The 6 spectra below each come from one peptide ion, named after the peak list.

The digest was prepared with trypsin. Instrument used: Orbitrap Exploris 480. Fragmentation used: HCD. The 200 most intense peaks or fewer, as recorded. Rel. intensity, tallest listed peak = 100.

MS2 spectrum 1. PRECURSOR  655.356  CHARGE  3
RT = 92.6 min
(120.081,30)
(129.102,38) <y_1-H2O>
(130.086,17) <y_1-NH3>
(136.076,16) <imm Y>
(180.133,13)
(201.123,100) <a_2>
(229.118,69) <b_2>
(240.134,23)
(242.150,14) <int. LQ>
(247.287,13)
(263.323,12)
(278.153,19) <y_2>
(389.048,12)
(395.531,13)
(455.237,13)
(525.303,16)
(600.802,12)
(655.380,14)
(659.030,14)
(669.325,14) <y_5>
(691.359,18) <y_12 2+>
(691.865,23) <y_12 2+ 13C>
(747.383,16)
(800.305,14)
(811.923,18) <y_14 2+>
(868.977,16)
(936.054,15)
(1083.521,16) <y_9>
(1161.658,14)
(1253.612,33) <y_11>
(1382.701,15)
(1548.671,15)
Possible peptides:
1) DLILQKGITQNALDYMK: probable, 90%
Molecular formula: C87H146N22O27S
Intensity explained: 58%
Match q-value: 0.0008
Neutral mass: 1963.046 Da

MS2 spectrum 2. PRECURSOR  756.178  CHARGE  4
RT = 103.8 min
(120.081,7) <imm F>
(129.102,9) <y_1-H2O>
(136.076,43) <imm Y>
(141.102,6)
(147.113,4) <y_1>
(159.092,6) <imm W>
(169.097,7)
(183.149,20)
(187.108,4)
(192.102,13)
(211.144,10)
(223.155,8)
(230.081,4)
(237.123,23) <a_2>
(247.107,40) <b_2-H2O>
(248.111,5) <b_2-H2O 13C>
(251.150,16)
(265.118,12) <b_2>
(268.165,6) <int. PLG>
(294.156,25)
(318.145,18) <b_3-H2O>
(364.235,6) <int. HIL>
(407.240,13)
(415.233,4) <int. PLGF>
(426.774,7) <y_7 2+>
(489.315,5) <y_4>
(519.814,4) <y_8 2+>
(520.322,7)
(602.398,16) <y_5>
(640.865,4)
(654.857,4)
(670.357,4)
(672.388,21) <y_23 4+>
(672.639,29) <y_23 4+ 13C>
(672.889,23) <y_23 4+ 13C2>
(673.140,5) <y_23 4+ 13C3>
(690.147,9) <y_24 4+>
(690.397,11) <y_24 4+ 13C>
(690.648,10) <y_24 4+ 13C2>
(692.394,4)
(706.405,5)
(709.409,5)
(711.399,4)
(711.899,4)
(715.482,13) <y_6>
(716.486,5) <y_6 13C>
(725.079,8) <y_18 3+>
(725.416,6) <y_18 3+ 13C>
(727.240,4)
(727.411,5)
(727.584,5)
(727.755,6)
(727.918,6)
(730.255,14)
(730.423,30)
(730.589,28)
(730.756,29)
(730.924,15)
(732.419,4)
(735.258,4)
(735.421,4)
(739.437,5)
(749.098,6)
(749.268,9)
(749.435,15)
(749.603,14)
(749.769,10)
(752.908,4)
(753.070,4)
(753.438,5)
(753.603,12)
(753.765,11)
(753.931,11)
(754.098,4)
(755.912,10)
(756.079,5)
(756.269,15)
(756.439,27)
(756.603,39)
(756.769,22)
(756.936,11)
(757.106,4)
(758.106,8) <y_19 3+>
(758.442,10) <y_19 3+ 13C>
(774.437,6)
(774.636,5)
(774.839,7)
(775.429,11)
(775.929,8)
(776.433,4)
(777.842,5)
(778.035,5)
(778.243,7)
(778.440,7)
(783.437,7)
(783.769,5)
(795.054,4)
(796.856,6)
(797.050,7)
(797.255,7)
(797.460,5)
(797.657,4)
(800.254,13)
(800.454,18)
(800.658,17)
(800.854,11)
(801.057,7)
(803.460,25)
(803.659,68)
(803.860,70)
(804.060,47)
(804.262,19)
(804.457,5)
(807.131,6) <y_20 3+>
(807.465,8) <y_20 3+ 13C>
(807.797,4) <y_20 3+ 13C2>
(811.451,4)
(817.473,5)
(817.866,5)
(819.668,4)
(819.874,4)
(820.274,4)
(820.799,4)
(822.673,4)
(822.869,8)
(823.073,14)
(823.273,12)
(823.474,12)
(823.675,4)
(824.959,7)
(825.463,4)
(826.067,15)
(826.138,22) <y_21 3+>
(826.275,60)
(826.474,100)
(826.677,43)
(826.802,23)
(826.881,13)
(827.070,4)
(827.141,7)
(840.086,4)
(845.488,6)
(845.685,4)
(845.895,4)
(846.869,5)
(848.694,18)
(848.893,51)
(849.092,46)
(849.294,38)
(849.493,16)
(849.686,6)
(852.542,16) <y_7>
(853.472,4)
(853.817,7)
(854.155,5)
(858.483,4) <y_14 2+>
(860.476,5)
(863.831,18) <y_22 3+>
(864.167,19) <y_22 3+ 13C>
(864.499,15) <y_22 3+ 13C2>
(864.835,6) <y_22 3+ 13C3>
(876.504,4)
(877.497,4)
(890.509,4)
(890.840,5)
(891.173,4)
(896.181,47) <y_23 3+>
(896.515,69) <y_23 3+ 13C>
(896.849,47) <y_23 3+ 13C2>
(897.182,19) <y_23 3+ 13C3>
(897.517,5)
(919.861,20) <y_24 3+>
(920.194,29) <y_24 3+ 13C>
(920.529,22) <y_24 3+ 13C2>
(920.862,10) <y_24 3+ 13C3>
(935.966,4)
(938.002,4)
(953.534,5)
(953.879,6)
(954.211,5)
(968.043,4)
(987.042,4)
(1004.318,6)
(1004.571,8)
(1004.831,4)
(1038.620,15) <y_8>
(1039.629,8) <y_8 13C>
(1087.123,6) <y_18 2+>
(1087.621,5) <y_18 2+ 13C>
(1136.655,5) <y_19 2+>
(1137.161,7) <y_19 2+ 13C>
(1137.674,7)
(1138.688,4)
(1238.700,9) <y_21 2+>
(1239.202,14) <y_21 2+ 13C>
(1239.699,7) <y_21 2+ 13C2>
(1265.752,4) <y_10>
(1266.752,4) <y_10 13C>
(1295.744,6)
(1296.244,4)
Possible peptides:
1) YTAPLGFVVTRTHAELQVWHILSVRK: probable, 90%
Molecular formula: C141H221N39O35
Intensity explained: 34%
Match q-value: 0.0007
Neutral mass: 3020.683 Da

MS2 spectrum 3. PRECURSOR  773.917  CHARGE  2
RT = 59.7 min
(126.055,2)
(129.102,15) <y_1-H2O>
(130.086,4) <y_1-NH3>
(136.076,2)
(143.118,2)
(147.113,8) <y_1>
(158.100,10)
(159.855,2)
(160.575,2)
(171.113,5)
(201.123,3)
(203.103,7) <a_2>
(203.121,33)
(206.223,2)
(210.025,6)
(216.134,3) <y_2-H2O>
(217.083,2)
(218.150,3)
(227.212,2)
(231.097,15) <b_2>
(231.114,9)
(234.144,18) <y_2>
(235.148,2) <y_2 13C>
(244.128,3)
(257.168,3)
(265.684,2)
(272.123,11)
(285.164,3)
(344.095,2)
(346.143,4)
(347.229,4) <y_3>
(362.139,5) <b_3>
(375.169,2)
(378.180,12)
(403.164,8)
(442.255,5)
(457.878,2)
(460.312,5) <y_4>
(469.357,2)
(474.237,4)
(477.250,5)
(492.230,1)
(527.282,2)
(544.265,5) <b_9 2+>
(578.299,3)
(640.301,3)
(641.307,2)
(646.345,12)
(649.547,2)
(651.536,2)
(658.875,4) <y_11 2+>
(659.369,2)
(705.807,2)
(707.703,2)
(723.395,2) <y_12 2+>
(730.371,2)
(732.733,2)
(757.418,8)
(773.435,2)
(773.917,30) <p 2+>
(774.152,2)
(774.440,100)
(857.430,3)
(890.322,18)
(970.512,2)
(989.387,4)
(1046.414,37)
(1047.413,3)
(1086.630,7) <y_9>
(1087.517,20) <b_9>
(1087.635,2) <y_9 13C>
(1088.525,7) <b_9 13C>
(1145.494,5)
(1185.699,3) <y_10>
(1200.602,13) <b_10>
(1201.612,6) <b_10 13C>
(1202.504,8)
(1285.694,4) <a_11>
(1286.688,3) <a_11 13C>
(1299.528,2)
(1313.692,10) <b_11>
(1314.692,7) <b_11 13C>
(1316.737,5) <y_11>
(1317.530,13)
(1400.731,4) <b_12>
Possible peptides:
1) TEMVNQRIDIISK: confident, 99%
Molecular formula: C65H115N19O22S
Intensity explained: 36%
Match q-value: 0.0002
Neutral mass: 1545.819 Da

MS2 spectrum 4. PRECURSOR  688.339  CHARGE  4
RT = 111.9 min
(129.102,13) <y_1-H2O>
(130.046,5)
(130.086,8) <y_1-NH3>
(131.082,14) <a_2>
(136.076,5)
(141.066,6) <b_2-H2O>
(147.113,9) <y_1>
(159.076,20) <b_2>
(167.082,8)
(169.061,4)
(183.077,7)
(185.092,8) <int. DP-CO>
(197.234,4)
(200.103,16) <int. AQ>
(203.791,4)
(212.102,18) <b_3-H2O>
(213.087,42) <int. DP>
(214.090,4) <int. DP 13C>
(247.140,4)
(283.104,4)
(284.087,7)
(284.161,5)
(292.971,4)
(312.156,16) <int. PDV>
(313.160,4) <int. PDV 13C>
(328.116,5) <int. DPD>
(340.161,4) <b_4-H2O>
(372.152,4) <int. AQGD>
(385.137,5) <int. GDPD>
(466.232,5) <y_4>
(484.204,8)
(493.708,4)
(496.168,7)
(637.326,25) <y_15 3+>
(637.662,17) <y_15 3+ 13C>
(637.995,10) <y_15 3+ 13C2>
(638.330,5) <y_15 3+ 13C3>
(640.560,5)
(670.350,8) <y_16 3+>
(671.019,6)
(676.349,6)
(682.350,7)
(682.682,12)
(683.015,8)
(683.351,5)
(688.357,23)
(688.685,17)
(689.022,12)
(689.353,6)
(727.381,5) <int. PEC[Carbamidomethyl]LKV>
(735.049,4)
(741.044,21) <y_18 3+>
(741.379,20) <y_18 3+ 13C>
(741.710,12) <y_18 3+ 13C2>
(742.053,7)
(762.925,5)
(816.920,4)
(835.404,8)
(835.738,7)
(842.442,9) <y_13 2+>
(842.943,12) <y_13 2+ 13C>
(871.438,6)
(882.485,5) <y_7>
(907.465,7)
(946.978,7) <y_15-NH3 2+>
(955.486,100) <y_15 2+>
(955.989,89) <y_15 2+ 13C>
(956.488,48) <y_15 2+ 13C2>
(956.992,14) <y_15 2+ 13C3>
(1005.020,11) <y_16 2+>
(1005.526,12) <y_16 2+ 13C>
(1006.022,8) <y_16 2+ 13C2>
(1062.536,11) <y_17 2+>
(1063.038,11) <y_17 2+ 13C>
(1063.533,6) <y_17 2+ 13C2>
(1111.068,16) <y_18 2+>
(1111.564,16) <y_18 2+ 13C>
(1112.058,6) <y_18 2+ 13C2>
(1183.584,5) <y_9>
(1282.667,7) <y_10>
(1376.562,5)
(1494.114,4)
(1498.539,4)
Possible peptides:
1) ASAQGDPDVPEC[Carbamidomethyl]LKVWDRFLSTMK: probable, 90%
Molecular formula: C120H188N32O38S2
Intensity explained: 75%
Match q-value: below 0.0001
Neutral mass: 2749.327 Da

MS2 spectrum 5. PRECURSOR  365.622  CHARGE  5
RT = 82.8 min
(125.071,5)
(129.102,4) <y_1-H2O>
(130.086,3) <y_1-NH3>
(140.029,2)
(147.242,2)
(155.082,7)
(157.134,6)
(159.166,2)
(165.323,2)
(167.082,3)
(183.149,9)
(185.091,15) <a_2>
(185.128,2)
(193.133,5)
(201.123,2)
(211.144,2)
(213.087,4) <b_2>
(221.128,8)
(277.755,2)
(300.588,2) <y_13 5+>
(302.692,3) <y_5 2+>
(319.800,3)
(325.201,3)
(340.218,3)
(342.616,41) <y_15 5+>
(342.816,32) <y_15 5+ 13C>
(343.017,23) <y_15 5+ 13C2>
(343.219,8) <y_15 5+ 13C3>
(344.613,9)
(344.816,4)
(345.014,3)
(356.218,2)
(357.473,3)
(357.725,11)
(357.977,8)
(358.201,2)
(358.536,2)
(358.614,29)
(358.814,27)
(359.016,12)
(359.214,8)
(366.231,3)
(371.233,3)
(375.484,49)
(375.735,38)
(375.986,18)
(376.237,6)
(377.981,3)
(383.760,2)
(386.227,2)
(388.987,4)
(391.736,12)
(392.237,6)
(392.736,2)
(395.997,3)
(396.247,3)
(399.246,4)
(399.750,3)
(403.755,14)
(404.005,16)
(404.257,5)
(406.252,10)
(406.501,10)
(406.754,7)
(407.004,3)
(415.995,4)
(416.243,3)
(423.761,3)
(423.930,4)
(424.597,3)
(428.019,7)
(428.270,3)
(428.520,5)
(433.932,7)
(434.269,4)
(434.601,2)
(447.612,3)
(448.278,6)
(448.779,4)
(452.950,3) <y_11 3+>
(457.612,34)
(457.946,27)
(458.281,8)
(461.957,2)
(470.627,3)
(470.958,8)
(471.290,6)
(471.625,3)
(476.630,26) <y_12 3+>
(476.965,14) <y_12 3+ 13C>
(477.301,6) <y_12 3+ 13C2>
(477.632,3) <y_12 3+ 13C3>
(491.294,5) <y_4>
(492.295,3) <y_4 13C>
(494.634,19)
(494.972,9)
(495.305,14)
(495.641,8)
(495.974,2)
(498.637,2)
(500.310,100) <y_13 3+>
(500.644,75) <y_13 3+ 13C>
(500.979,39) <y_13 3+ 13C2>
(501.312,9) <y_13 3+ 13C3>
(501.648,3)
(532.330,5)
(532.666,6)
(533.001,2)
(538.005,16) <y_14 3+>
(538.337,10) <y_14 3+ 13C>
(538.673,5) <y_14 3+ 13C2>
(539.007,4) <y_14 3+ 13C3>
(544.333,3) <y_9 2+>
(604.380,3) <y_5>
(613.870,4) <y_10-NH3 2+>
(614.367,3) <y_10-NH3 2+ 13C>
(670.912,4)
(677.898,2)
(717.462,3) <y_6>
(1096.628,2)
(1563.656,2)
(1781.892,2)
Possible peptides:
1) DPLAALRVRDILSRTK: confident, 99%
Molecular formula: C79H142N26O23
Intensity explained: 42%
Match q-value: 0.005
Neutral mass: 1823.074 Da

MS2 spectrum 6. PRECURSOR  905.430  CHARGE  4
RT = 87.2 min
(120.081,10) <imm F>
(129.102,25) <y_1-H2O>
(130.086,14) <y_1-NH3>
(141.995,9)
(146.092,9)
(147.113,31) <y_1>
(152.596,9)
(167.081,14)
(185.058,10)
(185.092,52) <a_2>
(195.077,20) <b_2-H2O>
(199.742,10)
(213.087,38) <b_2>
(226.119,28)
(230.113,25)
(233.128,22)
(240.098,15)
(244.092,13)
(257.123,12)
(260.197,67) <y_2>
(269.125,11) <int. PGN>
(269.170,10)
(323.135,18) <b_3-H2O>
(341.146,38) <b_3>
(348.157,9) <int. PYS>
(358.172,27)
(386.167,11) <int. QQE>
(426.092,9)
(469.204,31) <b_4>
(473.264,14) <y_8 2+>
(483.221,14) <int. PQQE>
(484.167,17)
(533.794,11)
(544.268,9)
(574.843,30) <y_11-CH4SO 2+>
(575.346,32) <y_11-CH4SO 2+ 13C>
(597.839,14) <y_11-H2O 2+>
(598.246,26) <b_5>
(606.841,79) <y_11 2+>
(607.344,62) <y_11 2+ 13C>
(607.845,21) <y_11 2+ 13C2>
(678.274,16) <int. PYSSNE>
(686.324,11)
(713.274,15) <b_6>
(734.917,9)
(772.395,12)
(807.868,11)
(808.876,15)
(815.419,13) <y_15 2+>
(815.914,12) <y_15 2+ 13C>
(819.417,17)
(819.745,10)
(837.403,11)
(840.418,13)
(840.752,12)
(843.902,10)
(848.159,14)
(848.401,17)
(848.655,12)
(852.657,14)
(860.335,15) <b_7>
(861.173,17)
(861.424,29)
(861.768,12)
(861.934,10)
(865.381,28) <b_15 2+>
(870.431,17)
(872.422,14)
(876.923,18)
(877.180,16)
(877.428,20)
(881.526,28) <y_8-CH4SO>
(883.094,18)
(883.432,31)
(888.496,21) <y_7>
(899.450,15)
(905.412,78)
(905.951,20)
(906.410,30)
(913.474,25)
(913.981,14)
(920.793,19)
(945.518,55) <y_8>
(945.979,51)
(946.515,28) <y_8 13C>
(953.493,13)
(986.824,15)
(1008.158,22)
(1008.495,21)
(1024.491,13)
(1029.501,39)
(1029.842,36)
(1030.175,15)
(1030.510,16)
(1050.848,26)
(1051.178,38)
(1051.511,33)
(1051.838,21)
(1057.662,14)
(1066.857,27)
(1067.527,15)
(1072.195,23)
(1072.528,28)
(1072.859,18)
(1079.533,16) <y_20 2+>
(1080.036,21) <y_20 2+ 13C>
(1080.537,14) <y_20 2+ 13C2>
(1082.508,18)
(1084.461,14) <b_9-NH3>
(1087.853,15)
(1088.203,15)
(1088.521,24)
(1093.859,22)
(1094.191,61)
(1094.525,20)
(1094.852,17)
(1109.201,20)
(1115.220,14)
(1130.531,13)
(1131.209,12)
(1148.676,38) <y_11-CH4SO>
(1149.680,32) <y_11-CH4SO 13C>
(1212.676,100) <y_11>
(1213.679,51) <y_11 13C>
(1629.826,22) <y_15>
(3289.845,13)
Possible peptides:
1) DPQQEDFLQGRM[Oxidation]PGNPYSSNEPGIGPLM[Oxidation]RDIK: probable, 90%
Molecular formula: C154H240N44O53S2
Intensity explained: 43%
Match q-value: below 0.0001
Neutral mass: 3617.691 Da